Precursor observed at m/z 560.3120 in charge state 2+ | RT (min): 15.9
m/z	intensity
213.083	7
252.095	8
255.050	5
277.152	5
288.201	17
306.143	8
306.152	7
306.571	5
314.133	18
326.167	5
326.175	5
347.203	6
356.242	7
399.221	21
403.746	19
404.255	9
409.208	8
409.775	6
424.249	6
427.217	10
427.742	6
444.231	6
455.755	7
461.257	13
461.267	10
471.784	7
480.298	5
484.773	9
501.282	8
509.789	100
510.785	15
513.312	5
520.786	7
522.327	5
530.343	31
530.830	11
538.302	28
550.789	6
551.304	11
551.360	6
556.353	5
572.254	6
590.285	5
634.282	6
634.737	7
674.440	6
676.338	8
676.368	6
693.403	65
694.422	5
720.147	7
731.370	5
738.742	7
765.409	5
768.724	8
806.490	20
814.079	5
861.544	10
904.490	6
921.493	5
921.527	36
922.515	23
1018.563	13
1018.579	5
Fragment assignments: 288.201 is y2 +LR, 530.343 is y4 +NK, 693.403 is y5 +Y, 347.203 is y5^2, 806.490 is y6 +L, 403.746 is y6^2, 921.527 is y7 +D, 461.257 is y7^2, 1018.563 is y8 +P, 509.789 is y8^2, 314.133 is b3 +TPD, 427.217 is b4 +L, 590.285 is b5 +Y, 513.312 is y4-NH3, 676.368 is y5-NH3, 904.490 is y7-NH3, 501.282 is y8-NH3^2, 409.208 is b4-H2O, 399.221 is a4, 551.304 is precursor-H2O^2, 277.152 is int(LY), 731.370 is int(PDLYNK)
Rank 1: TPDLYNKLR
How sure: 0.99
Modifications: none; Calculated monoisotopic mass: 1118.6084 Da; Matched intensity: 57%; Bonds covered: 6 of 8; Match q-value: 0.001; Protein match: Creatine kinase M-type (Ckm, P07310)

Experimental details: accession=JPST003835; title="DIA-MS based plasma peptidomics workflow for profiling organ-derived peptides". Source species: Mus musculus. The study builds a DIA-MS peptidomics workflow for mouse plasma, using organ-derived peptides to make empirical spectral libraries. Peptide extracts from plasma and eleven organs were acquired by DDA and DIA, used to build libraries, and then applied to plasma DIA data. Conditions of this sample: material: muscle; extract: endogenous peptide extract. The peptides went into the measurement without being digested by a protease. Instrument used: timsTOF HT.